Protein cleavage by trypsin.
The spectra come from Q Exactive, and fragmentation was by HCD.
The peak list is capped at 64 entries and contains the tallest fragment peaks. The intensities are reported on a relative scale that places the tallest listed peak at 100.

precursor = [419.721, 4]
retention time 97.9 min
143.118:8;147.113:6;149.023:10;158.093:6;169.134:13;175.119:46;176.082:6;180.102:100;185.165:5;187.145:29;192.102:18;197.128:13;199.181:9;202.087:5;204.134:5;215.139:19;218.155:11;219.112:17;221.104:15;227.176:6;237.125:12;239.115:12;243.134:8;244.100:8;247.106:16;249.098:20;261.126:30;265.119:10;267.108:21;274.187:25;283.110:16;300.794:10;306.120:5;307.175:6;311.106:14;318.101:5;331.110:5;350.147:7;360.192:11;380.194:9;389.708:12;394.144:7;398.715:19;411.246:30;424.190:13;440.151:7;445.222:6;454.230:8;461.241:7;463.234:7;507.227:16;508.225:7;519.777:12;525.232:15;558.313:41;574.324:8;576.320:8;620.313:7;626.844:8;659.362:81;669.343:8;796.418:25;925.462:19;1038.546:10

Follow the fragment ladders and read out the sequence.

The neutral mass is 1674.855 Da for the 4+ precursor at m/z 419.721.

y series | from C-terminus | start H2O + H+ (19.018):
y1 175.119: +156.101 = R
y2 274.187: +99.068 = V
y3 411.246: +137.059 = H
y4 558.313: +147.067 = F
y5 659.362: +101.049 = T
y6 796.418: +137.056 = H
y7 925.462: +129.044 = E
y8 1038.546: +113.084 = L/I
Remainder from the last y ion to MH+: 637.32 = a gap, not read here

b series from the N-terminal end, starting value H+ (1.007):
b2 261.126: +260.119 = a gap that could be L/I + M(+15.99), or P + Y
b3 424.190: +163.064 = Y
b4 525.232: +101.042 = T

The complement of y 1038.546 lies 113.09 from b 525.232: L/I

Sequence with mass gaps: <260.119>YTLLEHTFHVR. L is written for L/I.

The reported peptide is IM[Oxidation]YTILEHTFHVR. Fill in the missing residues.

IM[Oxidation] weighs 260.119, for the gap of 260.119.
Calculated mass 1674.855 Da; observed 1674.855 Da.

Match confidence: 0.99
Fragment assignments: 175.119 -> y1 | 274.187 -> y2 | 411.246 -> y3 | 558.313 -> y4 | 659.362 -> y5 | 796.418 -> y6 | 398.715 -> y6 2+ | 925.462 -> y7 | 463.234 -> y7 2+ | 1038.546 -> y8 | 519.777 -> y8 2+ | 576.320 -> y9 2+ | 626.844 -> y10 2+ | 261.126 -> b2 | 424.190 -> b3 | 525.232 -> b4 | 158.093 -> y1-NH3 | 389.708 -> y6-H2O 2+ | 454.230 -> y7-H2O 2+ | 197.128 -> b2-CH4SO | 360.192 -> b3-CH4SO | 461.241 -> b4-CH4SO | 507.227 -> b4-H2O | 574.324 -> b5-CH4SO | 620.313 -> b5-H2O | 187.145 -> internal TI-CO | 199.181 -> internal IL-CO | 215.139 -> internal TI | 221.104 -> internal HT-H2O | 227.176 -> internal IL | 237.125 -> internal YT-CO | 239.115 -> internal HT | 243.134 -> internal LE | 247.106 -> internal YT-H2O | 249.098 -> internal EH-H2O | 265.119 -> internal YT | 267.108 -> internal EH | 283.110 -> internal M[Oxidation]Y-CO | 311.106 -> internal M[Oxidation]Y | 380.194 -> internal LEH